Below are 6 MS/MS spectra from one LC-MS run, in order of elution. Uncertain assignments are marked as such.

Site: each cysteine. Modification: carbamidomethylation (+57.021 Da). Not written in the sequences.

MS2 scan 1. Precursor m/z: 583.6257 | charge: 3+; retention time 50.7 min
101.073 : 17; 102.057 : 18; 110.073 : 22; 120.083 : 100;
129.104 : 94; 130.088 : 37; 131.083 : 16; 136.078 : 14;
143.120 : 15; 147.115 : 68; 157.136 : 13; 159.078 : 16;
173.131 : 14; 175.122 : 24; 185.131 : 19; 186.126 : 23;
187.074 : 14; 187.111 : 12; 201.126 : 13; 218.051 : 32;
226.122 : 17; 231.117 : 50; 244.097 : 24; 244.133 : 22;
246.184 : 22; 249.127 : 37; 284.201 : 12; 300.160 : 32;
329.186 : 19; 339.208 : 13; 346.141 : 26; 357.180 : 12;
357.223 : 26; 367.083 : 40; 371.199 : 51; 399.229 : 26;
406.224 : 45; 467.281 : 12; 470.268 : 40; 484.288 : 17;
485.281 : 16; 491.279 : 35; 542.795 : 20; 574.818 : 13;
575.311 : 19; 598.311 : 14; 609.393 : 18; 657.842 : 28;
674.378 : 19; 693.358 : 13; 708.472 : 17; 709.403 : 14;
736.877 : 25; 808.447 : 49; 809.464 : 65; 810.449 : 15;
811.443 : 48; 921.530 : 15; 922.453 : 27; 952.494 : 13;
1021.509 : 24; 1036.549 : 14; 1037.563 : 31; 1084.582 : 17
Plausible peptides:
1. EFSATEN(+0.98)GKELFTFK (confidence 0.90)
Mass error: +14.2 ppm
Intensity explained: 30%
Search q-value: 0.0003
Neutral mass: 1747.855 Da
Residues whose order the peaks leave open: E1-F2, T5-E6, G8-F14
Peak assignments:
101.073 : 17 <?>; 102.057 : 18 <a1>; 110.073 : 22 <?>; 120.083 : 100 <imm F>;
129.104 : 94 <y1-H2O>; 130.088 : 37 <y1-NH3>; 131.083 : 16 <?>; 136.078 : 14 <?>;
143.120 : 15 <?>; 147.115 : 68 <y1>; 157.136 : 13 <?>; 159.078 : 16 <?>;
173.131 : 14 <?>; 175.122 : 24 <?>; 185.131 : 19 <?>; 186.126 : 23 <?>;
187.074 : 14 <?>; 187.111 : 12 <?>; 201.126 : 13 <?>; 218.051 : 32 <?>;
226.122 : 17 <?>; 231.117 : 50 <?>; 244.097 : 24 <?>; 244.133 : 22 <?>;
246.184 : 22 <?>; 249.127 : 37 <a2>; 284.201 : 12 <?>; 300.160 : 32 <?>;
329.186 : 19 <?>; 339.208 : 13 <?>; 346.141 : 26 <b3-H2O>; 357.180 : 12 <?>;
357.223 : 26 <?>; 367.083 : 40 <?>; 371.199 : 51 <?>; 399.229 : 26 <?>;
406.224 : 45 <?>; 467.281 : 12 <?>; 470.268 : 40 <?>; 484.288 : 17 <?>;
485.281 : 16 <y8²⁺>; 491.279 : 35 <?>; 542.795 : 20 <y9²⁺>; 574.818 : 13 <?>;
575.311 : 19 <?>; 598.311 : 14 <y10-H2O²⁺>; 609.393 : 18 <?>; 657.842 : 28 <y11²⁺>;
674.378 : 19 <?>; 693.358 : 13 <y12²⁺>; 708.472 : 17 <?>; 709.403 : 14 <?>;
736.877 : 25 <y13²⁺>; 808.447 : 49 <?>; 809.464 : 65 <?>; 810.449 : 15 <?>;
811.443 : 48 <?>; 921.530 : 15 <?>; 922.453 : 27 <?>; 952.494 : 13 <?>;
1021.509 : 24 <?>; 1036.549 : 14 <?>; 1037.563 : 31 <?>; 1084.582 : 17 <y9>

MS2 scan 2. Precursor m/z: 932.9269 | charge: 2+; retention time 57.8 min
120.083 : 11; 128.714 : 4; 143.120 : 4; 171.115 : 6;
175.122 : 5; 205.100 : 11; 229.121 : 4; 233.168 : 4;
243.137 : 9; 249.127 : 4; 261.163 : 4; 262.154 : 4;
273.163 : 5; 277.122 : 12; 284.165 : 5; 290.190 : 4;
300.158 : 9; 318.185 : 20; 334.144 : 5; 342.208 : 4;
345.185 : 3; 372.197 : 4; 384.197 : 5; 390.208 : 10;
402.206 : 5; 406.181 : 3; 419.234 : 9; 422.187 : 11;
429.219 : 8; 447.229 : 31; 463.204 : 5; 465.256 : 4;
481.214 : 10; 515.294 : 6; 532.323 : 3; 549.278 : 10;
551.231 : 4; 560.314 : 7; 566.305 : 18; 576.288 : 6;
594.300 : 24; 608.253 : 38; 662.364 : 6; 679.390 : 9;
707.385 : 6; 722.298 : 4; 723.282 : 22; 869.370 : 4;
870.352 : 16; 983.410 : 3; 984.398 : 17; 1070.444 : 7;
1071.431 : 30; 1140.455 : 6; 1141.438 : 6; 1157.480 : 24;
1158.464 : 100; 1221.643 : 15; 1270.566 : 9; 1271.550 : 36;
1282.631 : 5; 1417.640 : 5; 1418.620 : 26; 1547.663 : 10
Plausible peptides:
1. FGIEFISSNFN(+0.98)GECSR (confidence 0.99)
Mass error: +15.8 ppm
Intensity explained: 78%
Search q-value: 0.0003
Neutral mass: 1863.839 Da
Residues whose order the peaks leave open: F1-G2
Peak assignments:
120.083 : 11 <imm F>; 128.714 : 4 <?>; 143.120 : 4 <GI-CO internal>; 171.115 : 6 <GI internal>;
175.122 : 5 <y1>; 205.100 : 11 <b2>; 229.121 : 4 <?>; 233.168 : 4 <FI-CO internal>;
243.137 : 9 <IE internal>; 249.127 : 4 <EF-CO internal>; 261.163 : 4 <FI internal>; 262.154 : 4 <y2>;
273.163 : 5 <?>; 277.122 : 12 <EF internal>; 284.165 : 5 <?>; 290.190 : 4 <a3>;
300.158 : 9 <GIE internal>; 318.185 : 20 <b3>; 334.144 : 5 <?>; 342.208 : 4 <?>;
345.185 : 3 <?>; 372.197 : 4 <IEF-H2O internal>; 384.197 : 5 <?>; 390.208 : 10 <IEF internal>;
402.206 : 5 <ISSN internal>; 406.181 : 3 <?>; 419.234 : 9 <a4>; 422.187 : 11 <y3>;
429.219 : 8 <b4-H2O>; 447.229 : 31 <b4>; 463.204 : 5 <?>; 465.256 : 4 <?>;
481.214 : 10 <?>; 515.294 : 6 <?>; 532.323 : 3 <?>; 549.278 : 10 <?>;
551.231 : 4 <y4>; 560.314 : 7 <?>; 566.305 : 18 <a5>; 576.288 : 6 <b5-H2O>;
594.300 : 24 <b5>; 608.253 : 38 <y5>; 662.364 : 6 <?>; 679.390 : 9 <a6>;
707.385 : 6 <b6>; 722.298 : 4 <?>; 723.282 : 22 <y6>; 869.370 : 4 <?>;
870.352 : 16 <y7>; 983.410 : 3 <?>; 984.398 : 17 <y8>; 1070.444 : 7 <?>;
1071.431 : 30 <y9>; 1140.455 : 6 <y10-H2O>; 1141.438 : 6 <y10-NH3>; 1157.480 : 24 <?>;
1158.464 : 100 <y10>; 1221.643 : 15 <?>; 1270.566 : 9 <?>; 1271.550 : 36 <y11>;
1282.631 : 5 <?>; 1417.640 : 5 <?>; 1418.620 : 26 <y12>; 1547.663 : 10 <y13>

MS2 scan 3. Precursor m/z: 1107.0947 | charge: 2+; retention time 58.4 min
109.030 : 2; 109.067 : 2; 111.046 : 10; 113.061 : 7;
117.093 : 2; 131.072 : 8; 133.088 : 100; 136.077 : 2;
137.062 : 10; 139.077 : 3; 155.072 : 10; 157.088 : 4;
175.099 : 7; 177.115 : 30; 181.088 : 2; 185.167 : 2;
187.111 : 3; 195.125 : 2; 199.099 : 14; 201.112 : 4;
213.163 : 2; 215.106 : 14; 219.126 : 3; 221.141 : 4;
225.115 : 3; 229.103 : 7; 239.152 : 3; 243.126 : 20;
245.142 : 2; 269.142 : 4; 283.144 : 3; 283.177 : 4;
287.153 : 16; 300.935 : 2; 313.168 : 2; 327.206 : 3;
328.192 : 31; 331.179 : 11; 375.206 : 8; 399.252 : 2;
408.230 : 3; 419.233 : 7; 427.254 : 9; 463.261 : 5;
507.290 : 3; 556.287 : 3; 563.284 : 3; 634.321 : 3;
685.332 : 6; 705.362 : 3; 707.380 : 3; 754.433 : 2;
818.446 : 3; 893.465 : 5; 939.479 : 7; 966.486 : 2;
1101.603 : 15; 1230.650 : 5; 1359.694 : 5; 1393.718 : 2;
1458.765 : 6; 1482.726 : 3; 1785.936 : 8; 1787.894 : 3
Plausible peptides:
1. DVIVPMVVEEPSVIAASSNGAK as its M+1 isotope (confidence 0.99)
Intensity explained: 24%
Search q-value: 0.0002
Neutral mass: 2212.175 Da (M+1 peak)
Residues whose order the peaks leave open: D1-V2, P5-V7, P11-V13, S17-K22
Peak assignments:
109.030 : 2 <?>; 109.067 : 2 <?>; 111.046 : 10 <?>; 113.061 : 7 <?>;
117.093 : 2 <?>; 131.072 : 8 <?>; 133.088 : 100 <?>; 136.077 : 2 <?>;
137.062 : 10 <?>; 139.077 : 3 <?>; 155.072 : 10 <?>; 157.088 : 4 <?>;
175.099 : 7 <?>; 177.115 : 30 <?>; 181.088 : 2 <?>; 185.167 : 2 <?>;
187.111 : 3 <a2>; 195.125 : 2 <?>; 199.099 : 14 <?>; 201.112 : 4 <?>;
213.163 : 2 <?>; 215.106 : 14 <b2>; 219.126 : 3 <?>; 221.141 : 4 <?>;
225.115 : 3 <?>; 229.103 : 7 <?>; 239.152 : 3 <?>; 243.126 : 20 <?>;
245.142 : 2 <?>; 269.142 : 4 <?>; 283.144 : 3 <?>; 283.177 : 4 <?>;
287.153 : 16 <?>; 300.935 : 2 <?>; 313.168 : 2 <?>; 327.206 : 3 <?>;
328.192 : 31 <b3>; 331.179 : 11 <?>; 375.206 : 8 <?>; 399.252 : 2 <?>;
408.230 : 3 <?>; 419.233 : 7 <?>; 427.254 : 9 <?>; 463.261 : 5 <?>;
507.290 : 3 <?>; 556.287 : 3 <PMVVE internal>; 563.284 : 3 <y6>; 634.321 : 3 <y7>;
685.332 : 6 <PMVVEE internal>; 705.362 : 3 <y8>; 707.380 : 3 <?>; 754.433 : 2 <b7>;
818.446 : 3 <y9>; 893.465 : 5 <y18²⁺>; 939.479 : 7 <?>; 966.486 : 2 <?>;
1101.603 : 15 <y12>; 1230.650 : 5 <y13>; 1359.694 : 5 <y14>; 1393.718 : 2 <?>;
1458.765 : 6 <y15>; 1482.726 : 3 <?>; 1785.936 : 8 <y18>; 1787.894 : 3 <?>

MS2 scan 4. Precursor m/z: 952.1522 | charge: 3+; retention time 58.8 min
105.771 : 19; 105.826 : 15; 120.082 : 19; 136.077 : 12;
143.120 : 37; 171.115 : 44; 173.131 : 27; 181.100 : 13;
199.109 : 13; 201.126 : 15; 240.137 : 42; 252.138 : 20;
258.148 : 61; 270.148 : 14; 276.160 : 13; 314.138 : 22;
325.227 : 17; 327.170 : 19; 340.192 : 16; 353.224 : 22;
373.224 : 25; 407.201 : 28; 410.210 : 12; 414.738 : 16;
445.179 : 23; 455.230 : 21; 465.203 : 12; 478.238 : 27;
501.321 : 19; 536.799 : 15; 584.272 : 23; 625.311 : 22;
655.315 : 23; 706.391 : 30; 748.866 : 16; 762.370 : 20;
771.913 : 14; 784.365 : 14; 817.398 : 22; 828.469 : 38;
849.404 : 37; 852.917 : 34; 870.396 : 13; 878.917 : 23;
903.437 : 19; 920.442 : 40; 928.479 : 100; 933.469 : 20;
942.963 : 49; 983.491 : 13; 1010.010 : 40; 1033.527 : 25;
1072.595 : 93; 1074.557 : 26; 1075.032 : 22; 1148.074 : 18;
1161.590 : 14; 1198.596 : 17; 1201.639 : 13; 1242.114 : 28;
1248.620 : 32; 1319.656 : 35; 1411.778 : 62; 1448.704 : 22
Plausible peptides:
1. GLSISTFEYPSEMPLEPFPTEKPTR as its M+1 isotope (confidence 0.99)
Intensity explained: 54%
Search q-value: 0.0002
Neutral mass: 2853.435 Da (M+1 peak)
Residues whose order the peaks leave open: G1-L2, F7-E8, P10-E12, P14-L15, P17-F18, P19-E21, P23-R25
Peak assignments:
105.771 : 19 <?>; 105.826 : 15 <?>; 120.082 : 19 <imm F>; 136.077 : 12 <imm Y>;
143.120 : 37 <a2>; 171.115 : 44 <b2>; 173.131 : 27 <LS-CO internal>; 181.100 : 13 <PT-H2O internal>;
199.109 : 13 <PT internal>; 201.126 : 15 <LS internal>; 240.137 : 42 <b3-H2O>; 252.138 : 20 <?>;
258.148 : 61 <b3>; 270.148 : 14 <?>; 276.160 : 13 <?>; 314.138 : 22 <PSE internal>;
325.227 : 17 <?>; 327.170 : 19 <?>; 340.192 : 16 <PLE internal>; 353.224 : 22 <b4-H2O>;
373.224 : 25 <y3>; 407.201 : 28 <?>; 410.210 : 12 <?>; 414.738 : 16 <y7²⁺>;
445.179 : 23 <PSEM internal>; 455.230 : 21 <?>; 465.203 : 12 <STFE internal>; 478.238 : 27 <?>;
501.321 : 19 <y4>; 536.799 : 15 <y9²⁺>; 584.272 : 23 <?>; 625.311 : 22 <?>;
655.315 : 23 <?>; 706.391 : 30 <y12²⁺>; 748.866 : 16 <?>; 762.370 : 20 <?>;
771.913 : 14 <y13²⁺>; 784.365 : 14 <?>; 817.398 : 22 <?>; 828.469 : 38 <y7>;
849.404 : 37 <?>; 852.917 : 34 <?>; 870.396 : 13 <?>; 878.917 : 23 <?>;
903.437 : 19 <?>; 920.442 : 40 <?>; 928.479 : 100 <y16²⁺>; 933.469 : 20 <?>;
942.963 : 49 <?>; 983.491 : 13 <?>; 1010.010 : 40 <y17²⁺>; 1033.527 : 25 <?>;
1072.595 : 93 <y9>; 1074.557 : 26 <?>; 1075.032 : 22 <?>; 1148.074 : 18 <y19²⁺>;
1161.590 : 14 <?>; 1198.596 : 17 <y20²⁺>; 1201.639 : 13 <y10>; 1242.114 : 28 <y21²⁺>;
1248.620 : 32 <?>; 1319.656 : 35 <?>; 1411.778 : 62 <y12>; 1448.704 : 22 <?>

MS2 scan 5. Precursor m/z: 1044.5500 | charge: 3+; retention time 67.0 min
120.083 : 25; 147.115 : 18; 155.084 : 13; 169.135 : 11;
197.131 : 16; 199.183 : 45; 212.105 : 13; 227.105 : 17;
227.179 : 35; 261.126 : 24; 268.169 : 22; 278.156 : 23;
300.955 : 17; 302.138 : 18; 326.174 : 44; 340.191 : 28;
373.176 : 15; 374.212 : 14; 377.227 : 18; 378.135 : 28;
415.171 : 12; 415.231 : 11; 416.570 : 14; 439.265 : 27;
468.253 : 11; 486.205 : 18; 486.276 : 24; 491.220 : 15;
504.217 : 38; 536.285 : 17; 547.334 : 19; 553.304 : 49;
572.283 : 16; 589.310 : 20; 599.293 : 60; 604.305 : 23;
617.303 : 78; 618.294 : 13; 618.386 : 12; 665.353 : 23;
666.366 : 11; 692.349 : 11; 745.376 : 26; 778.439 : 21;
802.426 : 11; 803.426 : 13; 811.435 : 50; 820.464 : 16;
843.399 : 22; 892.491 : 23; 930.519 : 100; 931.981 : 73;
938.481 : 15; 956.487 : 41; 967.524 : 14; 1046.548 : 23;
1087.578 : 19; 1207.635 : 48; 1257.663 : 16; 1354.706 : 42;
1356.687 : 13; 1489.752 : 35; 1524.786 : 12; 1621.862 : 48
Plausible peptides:
1. MATEALPEIPVEINPGLFYNPSQAGLVMK as its M+2 isotope (confidence 0.50)
2. MATEALPEIPVEIN(+0.98)PGLFYNPSQAGLVMK as its M+1 isotope (confidence 0.40)
Neutral mass: 3130.628 Da (M+2 peak)
Peak assignments (first sequence):
120.083 : 25 <imm F>; 147.115 : 18 <y1>; 155.084 : 13 <PG internal>; 169.135 : 11 <PV-CO internal>;
197.131 : 16 <PV internal>; 199.183 : 45 <?>; 212.105 : 13 <NP internal>; 227.105 : 17 <PE internal>;
227.179 : 35 <?>; 261.126 : 24 <y2-NH3>; 268.169 : 22 <PGL internal>; 278.156 : 23 <y2>;
300.955 : 17 <?>; 302.138 : 18 <ATE internal>; 326.174 : 44 <PVE internal>; 340.191 : 28 <LPE internal>;
373.176 : 15 <ATEA internal>; 374.212 : 14 <?>; 377.227 : 18 <y3>; 378.135 : 28 <?>;
415.171 : 12 <b4-H2O>; 415.231 : 11 <?>; 416.570 : 14 <?>; 439.265 : 27 <?>;
468.253 : 11 <?>; 486.205 : 18 <b5-H2O>; 486.276 : 24 <?>; 491.220 : 15 <?>;
504.217 : 38 <b5>; 536.285 : 17 <?>; 547.334 : 19 <y5>; 553.304 : 49 <PVEIN internal>;
572.283 : 16 <?>; 589.310 : 20 <a6>; 599.293 : 60 <b6-H2O>; 604.305 : 23 <?>;
617.303 : 78 <b6>; 618.294 : 13 <?>; 618.386 : 12 <?>; 665.353 : 23 <PEIPVE internal>;
666.366 : 11 <?>; 692.349 : 11 <PGLFYN internal>; 745.376 : 26 <?>; 778.439 : 21 <?>;
802.426 : 11 <y15-H2O²⁺>; 803.426 : 13 <?>; 811.435 : 50 <y15²⁺>; 820.464 : 16 <?>;
843.399 : 22 <b8>; 892.491 : 23 <?>; 930.519 : 100 <y9>; 931.981 : 73 <?>;
938.481 : 15 <b9-H2O>; 956.487 : 41 <b9>; 967.524 : 14 <?>; 1046.548 : 23 <?>;
1087.578 : 19 <y20²⁺>; 1207.635 : 48 <y11>; 1257.663 : 16 <?>; 1354.706 : 42 <y12>;
1356.687 : 13 <?>; 1489.752 : 35 <?>; 1524.786 : 12 <y14>; 1621.862 : 48 <y15>

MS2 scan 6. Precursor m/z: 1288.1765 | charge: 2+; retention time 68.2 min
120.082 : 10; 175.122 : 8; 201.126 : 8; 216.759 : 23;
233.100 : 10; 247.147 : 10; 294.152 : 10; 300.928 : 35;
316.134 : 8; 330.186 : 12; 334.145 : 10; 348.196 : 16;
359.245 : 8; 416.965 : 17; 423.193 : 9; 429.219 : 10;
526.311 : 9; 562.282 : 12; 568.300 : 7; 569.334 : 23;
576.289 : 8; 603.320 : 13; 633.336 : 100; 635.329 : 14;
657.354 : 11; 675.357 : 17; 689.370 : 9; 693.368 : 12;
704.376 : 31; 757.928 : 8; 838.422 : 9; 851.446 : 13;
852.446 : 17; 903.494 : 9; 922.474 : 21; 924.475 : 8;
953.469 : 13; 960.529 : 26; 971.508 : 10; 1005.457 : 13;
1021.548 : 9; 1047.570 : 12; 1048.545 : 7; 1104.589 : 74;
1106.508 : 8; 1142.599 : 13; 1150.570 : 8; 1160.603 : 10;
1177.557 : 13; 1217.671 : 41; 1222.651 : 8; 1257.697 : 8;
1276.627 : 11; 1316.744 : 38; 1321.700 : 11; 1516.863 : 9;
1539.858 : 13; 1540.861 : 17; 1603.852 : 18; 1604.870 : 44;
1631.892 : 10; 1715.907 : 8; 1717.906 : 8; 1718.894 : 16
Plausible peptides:
1. FVTMTLYNPSVVAEVAFAPIEM(+15.99)K as its M+2 isotope (confidence 0.90)
2. FVTMTLYN(+0.98)PSVVAEVAFAPIEM(+15.99)K as its M+1 isotope (confidence 0.05)
Intensity explained: 48%
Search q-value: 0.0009
Neutral mass: 2574.338 Da (M+2 peak)
Residues whose order the peaks leave open: F1-V2, M4-L6, P9-A13, P19-I20, M22-K23
Peak assignments (first sequence):
120.082 : 10 <imm F>; 175.122 : 8 <?>; 201.126 : 8 <?>; 216.759 : 23 <?>;
233.100 : 10 <?>; 247.147 : 10 <b2>; 294.152 : 10 <y2>; 300.928 : 35 <?>;
316.134 : 8 <TMT-H2O internal>; 330.186 : 12 <b3-H2O>; 334.145 : 10 <TMT internal>; 348.196 : 16 <b3>;
359.245 : 8 <?>; 416.965 : 17 <?>; 423.193 : 9 <y3>; 429.219 : 10 <?>;
526.311 : 9 <?>; 562.282 : 12 <b5-H2O>; 568.300 : 7 <?>; 569.334 : 23 <y5-CH4SO>;
576.289 : 8 <?>; 603.320 : 13 <?>; 633.336 : 100 <y5>; 635.329 : 14 <?>;
657.354 : 11 <?>; 675.357 : 17 <b6-H2O>; 689.370 : 9 <?>; 693.368 : 12 <b6>;
704.376 : 31 <y6>; 757.928 : 8 <?>; 838.422 : 9 <b7-H2O>; 851.446 : 13 <y7>;
852.446 : 17 <y7 isotope>; 903.494 : 9 <?>; 922.474 : 21 <y8>; 924.475 : 8 <?>;
953.469 : 13 <b8-NH3>; 960.529 : 26 <?>; 971.508 : 10 <?>; 1005.457 : 13 <?>;
1021.548 : 9 <y9>; 1047.570 : 12 <?>; 1048.545 : 7 <?>; 1104.589 : 74 <y20-H2O²⁺>;
1106.508 : 8 <?>; 1142.599 : 13 <?>; 1150.570 : 8 <y10>; 1160.603 : 10 <?>;
1177.557 : 13 <?>; 1217.671 : 41 <?>; 1222.651 : 8 <?>; 1257.697 : 8 <?>;
1276.627 : 11 <?>; 1316.744 : 38 <?>; 1321.700 : 11 <?>; 1516.863 : 9 <?>;
1539.858 : 13 <y15-CH4SO>; 1540.861 : 17 <y15-CH4SO isotope>; 1603.852 : 18 <y15>; 1604.870 : 44 <?>;
1631.892 : 10 <?>; 1715.907 : 8 <?>; 1717.906 : 8 <y16>; 1718.894 : 16 <?>

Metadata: Recorded for this sample: material: bacterial cells; medium: meat simulation medium; time: exponential growth phase. The sample was digested using trypsin. MS/MS on Q Exactive HF-X, fragmentation by HCD.